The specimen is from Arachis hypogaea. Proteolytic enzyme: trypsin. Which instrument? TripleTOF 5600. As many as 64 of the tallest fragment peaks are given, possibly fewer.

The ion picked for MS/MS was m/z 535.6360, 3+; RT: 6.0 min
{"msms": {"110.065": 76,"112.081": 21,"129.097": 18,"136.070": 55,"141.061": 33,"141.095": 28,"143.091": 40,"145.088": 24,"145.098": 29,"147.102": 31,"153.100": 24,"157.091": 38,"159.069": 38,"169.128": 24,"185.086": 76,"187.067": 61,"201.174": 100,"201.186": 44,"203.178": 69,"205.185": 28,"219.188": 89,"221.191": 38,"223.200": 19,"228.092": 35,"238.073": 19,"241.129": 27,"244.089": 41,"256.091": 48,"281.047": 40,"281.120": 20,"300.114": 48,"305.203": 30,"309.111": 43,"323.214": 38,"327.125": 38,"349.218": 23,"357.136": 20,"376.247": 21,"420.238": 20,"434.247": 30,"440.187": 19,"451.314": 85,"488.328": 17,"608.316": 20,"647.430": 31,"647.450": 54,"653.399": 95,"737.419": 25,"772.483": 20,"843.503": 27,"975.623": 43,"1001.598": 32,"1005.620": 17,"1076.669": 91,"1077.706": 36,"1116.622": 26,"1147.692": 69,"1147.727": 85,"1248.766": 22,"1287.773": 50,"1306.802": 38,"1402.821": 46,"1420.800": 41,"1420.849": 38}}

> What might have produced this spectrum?
(ac)-AADGTATATRPVK(itraq8)
Confidence: 0.99
Competing matches: nothing close

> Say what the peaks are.
653.40 y10++, 1076.67 y7, 1147.73 y8, 451.31 y1, 1287.77 y10-H2O, 300.11 b3, 1402.82 y11-H2O, 975.62 y6, 1420.80 y11, 647.43 y3, 737.42 y12-H2O++, 1248.77 y9, 357.14 b4

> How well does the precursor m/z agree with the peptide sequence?
Theoretical m/z 535.6352; mass error +1.6 ppm.

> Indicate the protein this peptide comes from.
Cupin type-2 domain-containing protein (Ahy_B06g081174, A0A444YKF2), residues 2 to 14.